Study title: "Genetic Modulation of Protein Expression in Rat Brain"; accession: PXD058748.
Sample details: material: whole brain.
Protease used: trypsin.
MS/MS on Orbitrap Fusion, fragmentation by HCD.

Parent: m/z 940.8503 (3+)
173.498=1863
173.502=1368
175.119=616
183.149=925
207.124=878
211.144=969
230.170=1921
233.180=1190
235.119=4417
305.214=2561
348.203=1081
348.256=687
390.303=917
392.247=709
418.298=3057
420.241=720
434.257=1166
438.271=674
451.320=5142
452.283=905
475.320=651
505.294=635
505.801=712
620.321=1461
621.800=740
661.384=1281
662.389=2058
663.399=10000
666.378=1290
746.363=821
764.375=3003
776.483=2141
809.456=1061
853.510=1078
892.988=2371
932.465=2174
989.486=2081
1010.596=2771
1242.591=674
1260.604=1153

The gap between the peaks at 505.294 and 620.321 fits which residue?
Gap: 115.027 | Match: aspartate (D) | Residue mass: 115.027

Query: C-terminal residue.
That is lysine (K).

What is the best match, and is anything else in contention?
(tmtpro)-EADGSPAGPSSPLVGALPHLPDK(tmtpro)
Confidence in the match: 0.99

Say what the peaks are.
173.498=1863 n/a
173.502=1368 n/a
175.119=616 n/a
183.149=925 int PL-CO
207.124=878 int PH-CO
211.144=969 int PL
230.170=1921 n/a
233.180=1190 n/a
235.119=4417 int PH
305.214=2561 cleaved tag
348.203=1081 int LPH
348.256=687 n/a
390.303=917 n/a
392.247=709 n/a
418.298=3057 n/a
420.241=720 n/a
434.257=1166 b1
438.271=674 int PLVGA
451.320=5142 y1
452.283=905 n/a
475.320=651 n/a
505.294=635 b2
505.801=712 y6++
620.321=1461 b3
621.800=740 n/a
661.384=1281 n/a
662.389=2058 n/a
663.399=10000 y3
666.378=1290 n/a
746.363=821 b5-H2O
764.375=3003 b5
776.483=2141 y4
809.456=1061 n/a
853.510=1078 n/a
892.988=2371 n/a
932.465=2174 b7
989.486=2081 b8
1010.596=2771 y6
1242.591=674 b11-H2O
1260.604=1153 b11